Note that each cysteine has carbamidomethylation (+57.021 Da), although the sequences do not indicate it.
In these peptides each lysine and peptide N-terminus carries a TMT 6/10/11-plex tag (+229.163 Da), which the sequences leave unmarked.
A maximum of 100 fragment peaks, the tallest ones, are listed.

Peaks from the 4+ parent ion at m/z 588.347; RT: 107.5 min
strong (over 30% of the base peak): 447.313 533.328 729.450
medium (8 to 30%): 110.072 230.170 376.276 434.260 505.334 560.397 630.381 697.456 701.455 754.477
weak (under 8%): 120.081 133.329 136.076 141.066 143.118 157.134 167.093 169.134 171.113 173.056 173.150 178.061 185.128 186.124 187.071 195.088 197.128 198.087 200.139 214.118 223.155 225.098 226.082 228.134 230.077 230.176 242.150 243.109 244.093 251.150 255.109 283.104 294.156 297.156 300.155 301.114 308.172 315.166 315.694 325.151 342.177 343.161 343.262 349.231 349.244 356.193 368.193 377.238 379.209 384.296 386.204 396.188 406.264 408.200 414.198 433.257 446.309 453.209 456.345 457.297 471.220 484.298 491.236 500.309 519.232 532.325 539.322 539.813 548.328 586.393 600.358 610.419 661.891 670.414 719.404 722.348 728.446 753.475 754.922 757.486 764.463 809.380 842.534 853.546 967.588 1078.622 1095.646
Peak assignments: {"376.276": "y1 +K", "447.313": "y2 +A", "560.397": "y3 +I", "697.456": "y4 +H", "349.231": "y4 2+", "754.477": "y5 +G", "853.546": "y6 +V", "967.588": "y7 +N", "484.298": "y7 2+", "1095.646": "y8 +Q", "548.328": "y8 2+", "661.891": "y11 2+ +GGI", "719.404": "y12 2+ +D", "754.922": "y13 2+ +A", "377.238": "b1 +F", "434.260": "b2 +G", "533.328": "b3 +V", "630.381": "b4 +P", "729.450": "b5 +V", "842.534": "b6 +I", "1078.622": "y8-NH3", "539.813": "y8-NH3 2+", "349.244": "a1", "406.264": "a2", "505.334": "a3", "701.455": "a5", "143.118": "internal-GI-CO", "157.134": "internal-IA-CO", "167.093": "internal-GH-CO", "169.134": "internal-VP-CO", "171.113": "internal-GI", "173.056": "internal-DG", "185.128": "internal-IA", "186.124": "internal-NV-CO", "187.071": "internal-AD", "195.088": "internal-GH", "197.128": "internal-VP", "214.118": "internal-NV", "223.155": "internal-HI-CO", "228.134": "internal-GGI", "230.077": "internal-DGG", "242.150": "internal-IQ", "243.109": "internal-QN", "244.093": "internal-ADG", "251.150": "internal-HI", "294.156": "internal-VGH", "300.155": "internal-IAD", "301.114": "internal-ADGG", "308.172": "internal-GHI", "342.177": "internal-QNV", "343.161": "internal-DGGI", "356.193": "internal-IQN", "379.209": "internal-GHIA", "408.200": "internal-NVGH", "110.072": "imm(H)", "120.081": "imm(F)", "230.170": "intact tag"}
Best hit: FGVPVIADGGIQNVGHIAK
Reliability: very high, 99%
Next best: nothing close
Chemical formula: C102[13C]8H178N26[15N]2O28
Theoretical neutral mass: 2349.3574 Da
Intensity explained: 85%
Bonds covered: 16 of 18
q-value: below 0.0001
From protein: Inosine-5'-monophosphate dehydrogenase 2 (IMPDH2, P12268)
Species: Homo sapiens
Residues the ladder does not order: G9-I11

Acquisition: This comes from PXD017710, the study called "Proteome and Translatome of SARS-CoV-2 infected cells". Sample: Homo sapiens. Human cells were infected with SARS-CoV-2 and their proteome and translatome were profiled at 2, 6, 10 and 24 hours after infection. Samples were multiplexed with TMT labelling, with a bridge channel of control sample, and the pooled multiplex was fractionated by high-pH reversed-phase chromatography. Experimental condition: run type: fraction series; material: cells; fraction: 7. The peptides result from digestion with trypsin. The instrument in this experiment was Q Exactive HF; ions were fragmented by HCD.